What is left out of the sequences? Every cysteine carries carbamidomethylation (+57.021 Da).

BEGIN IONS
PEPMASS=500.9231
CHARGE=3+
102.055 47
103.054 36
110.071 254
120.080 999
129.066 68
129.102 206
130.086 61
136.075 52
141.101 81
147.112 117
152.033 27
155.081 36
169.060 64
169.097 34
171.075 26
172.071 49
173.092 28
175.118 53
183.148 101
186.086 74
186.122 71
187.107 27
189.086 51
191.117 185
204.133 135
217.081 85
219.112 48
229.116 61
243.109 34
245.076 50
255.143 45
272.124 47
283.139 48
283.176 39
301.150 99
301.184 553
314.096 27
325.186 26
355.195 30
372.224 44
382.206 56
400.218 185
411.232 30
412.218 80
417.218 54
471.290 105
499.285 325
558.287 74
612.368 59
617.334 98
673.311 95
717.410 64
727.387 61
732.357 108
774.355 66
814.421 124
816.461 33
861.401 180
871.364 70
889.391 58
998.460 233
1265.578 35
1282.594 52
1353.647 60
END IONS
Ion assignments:
y1 +K: 147.112
y2 +G: 204.133
y3 +P: 301.184
y5 +EQ: 558.287
y6 +D: 673.311
y7 +T: 774.355
y8 +D: 889.391
b2 +KG: 186.122
b3 +D: 301.150
b4 +V: 400.218
b5 +V: 499.285
b6 +I: 612.368
b7 +D: 727.387
y1-H2O: 129.102
y1-NH3: 130.086
y2-NH3: 187.107
y3-H2O: 283.176
y4-H2O: 411.232
y4-NH3: 412.218
y8-H2O: 871.364
b2-NH3: 169.097
b3-H2O: 283.139
b4-H2O: 382.206
b7-H2O++: 355.195
a4: 372.224
a5: 471.290
int. GDV: 272.124
immonium E: 102.055
Peptide candidates:
- KGDVVIDTDEQPGK (confidence 0.99)
Modifications: none | Formula: C63H105N17O25 | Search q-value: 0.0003

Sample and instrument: Proteins were cut into peptides with trypsin. Instrument for these spectra: Q Exactive. Charge deconvolution was applied to those fragments whose charge was readable.